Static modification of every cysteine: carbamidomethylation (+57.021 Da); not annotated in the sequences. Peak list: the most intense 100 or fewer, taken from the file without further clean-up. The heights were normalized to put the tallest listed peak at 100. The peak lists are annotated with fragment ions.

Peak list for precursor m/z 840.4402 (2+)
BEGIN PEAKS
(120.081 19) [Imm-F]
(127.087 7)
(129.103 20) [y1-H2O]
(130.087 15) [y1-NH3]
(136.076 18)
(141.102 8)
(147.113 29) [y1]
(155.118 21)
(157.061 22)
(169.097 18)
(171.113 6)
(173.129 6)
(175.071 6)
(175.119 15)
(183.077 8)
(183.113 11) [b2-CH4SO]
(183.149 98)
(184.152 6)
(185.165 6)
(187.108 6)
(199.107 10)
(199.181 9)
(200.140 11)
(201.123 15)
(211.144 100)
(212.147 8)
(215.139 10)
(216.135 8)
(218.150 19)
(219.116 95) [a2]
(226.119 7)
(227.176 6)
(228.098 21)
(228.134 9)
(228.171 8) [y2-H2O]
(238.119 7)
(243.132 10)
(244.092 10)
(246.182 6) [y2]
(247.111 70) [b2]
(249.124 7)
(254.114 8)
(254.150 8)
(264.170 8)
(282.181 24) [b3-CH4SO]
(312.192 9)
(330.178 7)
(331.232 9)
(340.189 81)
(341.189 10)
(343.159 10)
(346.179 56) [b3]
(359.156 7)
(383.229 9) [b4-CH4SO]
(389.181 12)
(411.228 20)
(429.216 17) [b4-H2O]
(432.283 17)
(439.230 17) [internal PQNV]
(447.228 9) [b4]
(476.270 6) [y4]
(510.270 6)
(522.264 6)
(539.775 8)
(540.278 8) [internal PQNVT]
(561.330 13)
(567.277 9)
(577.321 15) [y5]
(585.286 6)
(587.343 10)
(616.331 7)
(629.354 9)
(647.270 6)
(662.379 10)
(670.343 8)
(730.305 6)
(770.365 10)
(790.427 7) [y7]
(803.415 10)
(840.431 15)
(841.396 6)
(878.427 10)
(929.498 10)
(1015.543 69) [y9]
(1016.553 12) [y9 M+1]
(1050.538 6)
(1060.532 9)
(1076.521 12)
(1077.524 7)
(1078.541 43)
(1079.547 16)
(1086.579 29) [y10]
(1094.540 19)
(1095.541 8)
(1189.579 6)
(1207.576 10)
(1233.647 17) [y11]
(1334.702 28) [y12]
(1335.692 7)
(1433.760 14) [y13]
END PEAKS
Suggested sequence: M(+15.99)VVTFAPQNVTTEVK (confidence 99%)
Modifications: oxidation on M1
Elemental formula: C74H122N18O24S
Calculated monoisotopic mass: 1678.8600 Da
Error: +3.5 ppm
Cleavages seen: 10 of 14
Observed mass: 1678.866 Da
Residues the ladder does not order: M1-V2, P7-Q8, N9-V10, T12-E13

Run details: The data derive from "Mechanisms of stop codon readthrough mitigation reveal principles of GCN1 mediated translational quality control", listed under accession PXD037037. Species in the dataset: Caenorhabditis elegans and Homo sapiens. Digestion: trypsin. The instrument was Q Exactive HF, and the fragmentation method was HCD.